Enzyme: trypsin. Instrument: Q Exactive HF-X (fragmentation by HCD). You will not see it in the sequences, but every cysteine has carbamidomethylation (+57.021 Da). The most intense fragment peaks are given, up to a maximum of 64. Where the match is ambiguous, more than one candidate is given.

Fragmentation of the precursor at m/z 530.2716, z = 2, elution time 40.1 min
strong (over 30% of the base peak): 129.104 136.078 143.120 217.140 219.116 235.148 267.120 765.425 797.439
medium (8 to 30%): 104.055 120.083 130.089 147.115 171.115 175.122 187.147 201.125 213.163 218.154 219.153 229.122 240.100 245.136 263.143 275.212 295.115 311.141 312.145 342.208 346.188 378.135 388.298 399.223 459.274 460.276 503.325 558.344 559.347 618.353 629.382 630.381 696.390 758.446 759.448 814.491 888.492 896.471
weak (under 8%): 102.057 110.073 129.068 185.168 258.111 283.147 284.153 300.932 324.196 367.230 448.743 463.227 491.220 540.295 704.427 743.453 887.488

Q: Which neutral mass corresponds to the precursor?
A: Mass (neutral) 1058.529 Da, computed as (m/z − 1.00728) × 2.

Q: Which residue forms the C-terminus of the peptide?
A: It is lysine (K).

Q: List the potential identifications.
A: YMFDDLKK
Probability: 99%
Other candidates: nothing close

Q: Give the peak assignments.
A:
  136.078 imm(Y)
  267.120 a2
  765.425 y6
  129.104 y1-H2O
  896.471 y7
  147.115 y1
  378.135 int(FDD)
  295.115 b2
  618.353 y5
  275.212 y2
  120.083 imm(F)
  104.055 imm(M)
  388.298 y3
  130.089 y1-NH3
  503.325 y4
  491.220 int(FDDL)
Further peaks fit a co-eluting peptide: GIEQAVIGNR/2 at m/z 528.80, with b2 171.115, y1 175.122, y3 346.188, y4 459.274, y5 558.344, y6 629.382